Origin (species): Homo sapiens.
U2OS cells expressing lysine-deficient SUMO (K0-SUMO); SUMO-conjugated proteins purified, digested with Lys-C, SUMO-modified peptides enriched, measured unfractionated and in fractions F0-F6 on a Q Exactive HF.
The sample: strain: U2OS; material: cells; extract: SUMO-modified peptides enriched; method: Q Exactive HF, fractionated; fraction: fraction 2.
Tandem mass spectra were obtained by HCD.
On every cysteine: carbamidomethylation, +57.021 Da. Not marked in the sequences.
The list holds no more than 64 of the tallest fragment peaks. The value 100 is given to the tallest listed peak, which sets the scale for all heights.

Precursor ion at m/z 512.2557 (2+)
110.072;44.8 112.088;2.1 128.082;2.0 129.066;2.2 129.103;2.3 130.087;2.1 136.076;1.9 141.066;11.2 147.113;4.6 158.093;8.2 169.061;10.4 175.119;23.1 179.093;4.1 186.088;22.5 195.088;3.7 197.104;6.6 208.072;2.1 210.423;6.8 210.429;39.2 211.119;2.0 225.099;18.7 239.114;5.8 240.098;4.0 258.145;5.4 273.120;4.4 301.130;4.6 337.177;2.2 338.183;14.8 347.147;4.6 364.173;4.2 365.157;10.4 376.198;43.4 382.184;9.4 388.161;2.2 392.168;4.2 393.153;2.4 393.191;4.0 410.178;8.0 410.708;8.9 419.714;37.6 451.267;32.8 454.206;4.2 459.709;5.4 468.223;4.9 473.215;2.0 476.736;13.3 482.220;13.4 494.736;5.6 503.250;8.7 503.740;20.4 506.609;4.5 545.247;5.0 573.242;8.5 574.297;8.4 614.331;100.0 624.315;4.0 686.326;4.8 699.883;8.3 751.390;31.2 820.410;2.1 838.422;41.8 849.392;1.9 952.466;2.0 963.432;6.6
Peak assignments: {"y1 +R": 175.12, "y2 +Y": 338.18, "y3 +L": 451.27, "y4 +Y": 614.33, "y5 +H": 751.39, "y5^2": 376.20, "y6 +S": 838.42, "y6^2": 419.71, "y7 +N": 952.47, "y7^2": 476.74, "b2 +AN": 186.09, "b3 +S": 273.12, "b4 +H": 410.18, "b5 +Y": 573.24, "b6 +L": 686.33, "b7 +Y": 849.39, "y6-H2O": 820.41, "y6-H2O^2": 410.71, "y7-NH3^2": 468.22, "b2-NH3": 169.06, "b4-H2O": 392.17, "b4-NH3": 393.15, "a2": 158.09, "a4": 382.18, "a5": 545.25, "precursor-H2O^2": 503.25, "precursor-NH3^2": 503.74, "int. SH-CO": 197.10, "int. SH": 225.10, "int. HY": 301.13, "int. SHY": 388.16, "H immonium": 110.07, "R-NH3 immonium": 112.09, "Y immonium": 136.08}
Ranking:
1) ANSHYLYR - very high
Modifications: none
Theoretical neutral mass: 1022.4934 Da
Error: +3.4 ppm
Share of listed intensity explained: 75%
Backbone bonds with an ion: 7 of 7
Species: Homo sapiens
Residues whose order the peaks leave open: none